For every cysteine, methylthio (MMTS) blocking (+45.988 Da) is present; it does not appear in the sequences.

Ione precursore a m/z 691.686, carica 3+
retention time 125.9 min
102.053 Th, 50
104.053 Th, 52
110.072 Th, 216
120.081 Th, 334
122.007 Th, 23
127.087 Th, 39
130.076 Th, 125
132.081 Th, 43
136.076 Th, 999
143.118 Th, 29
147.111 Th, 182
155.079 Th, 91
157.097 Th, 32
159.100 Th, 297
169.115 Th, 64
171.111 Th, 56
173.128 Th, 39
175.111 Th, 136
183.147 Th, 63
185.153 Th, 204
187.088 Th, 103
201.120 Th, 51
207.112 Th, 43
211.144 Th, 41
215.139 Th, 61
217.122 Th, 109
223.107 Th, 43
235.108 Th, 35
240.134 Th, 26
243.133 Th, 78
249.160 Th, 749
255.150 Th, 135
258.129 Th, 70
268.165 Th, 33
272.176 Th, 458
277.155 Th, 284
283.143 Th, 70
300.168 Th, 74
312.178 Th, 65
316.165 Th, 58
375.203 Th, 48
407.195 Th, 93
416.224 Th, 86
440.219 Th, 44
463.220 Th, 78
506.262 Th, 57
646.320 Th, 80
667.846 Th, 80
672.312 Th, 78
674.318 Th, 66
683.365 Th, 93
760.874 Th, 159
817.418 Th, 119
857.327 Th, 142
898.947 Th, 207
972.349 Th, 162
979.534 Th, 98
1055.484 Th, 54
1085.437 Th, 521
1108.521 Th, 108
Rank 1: YIYIADILDHNVHVMEK
ID confidence: almost certain
Modifications: none | Chemical formula: C95H145N23O27S | Explained intensity: 43% | Cleavages seen: 8 of 16 | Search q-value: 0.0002 | Residues the ladder does not order: Y1-I2, A5-D6, D9-H13, M15-E16
Explained peaks: {"immonium E": 102.05, "immonium M": 104.05, "immonium H": 110.07, "immonium Y": 136.08, "y1": 147.11, "a2": 249.16, "b2": 277.16, "y3": 407.20, "b3": 440.22, "int YIAD": 463.22, "y4": 506.26, "y11^2": 667.85, "y13^2": 760.87, "y14^2": 817.42, "y15^2": 898.95, "y9": 1108.52}

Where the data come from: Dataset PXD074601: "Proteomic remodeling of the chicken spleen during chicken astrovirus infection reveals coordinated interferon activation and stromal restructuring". Sampled organism(s): Gallus gallus. Sample details: strain: specific-pathogen-free White Leghorn; material: spleen; time: 4 days post-infection. The digestion used trypsin. The instrument was Q Exactive.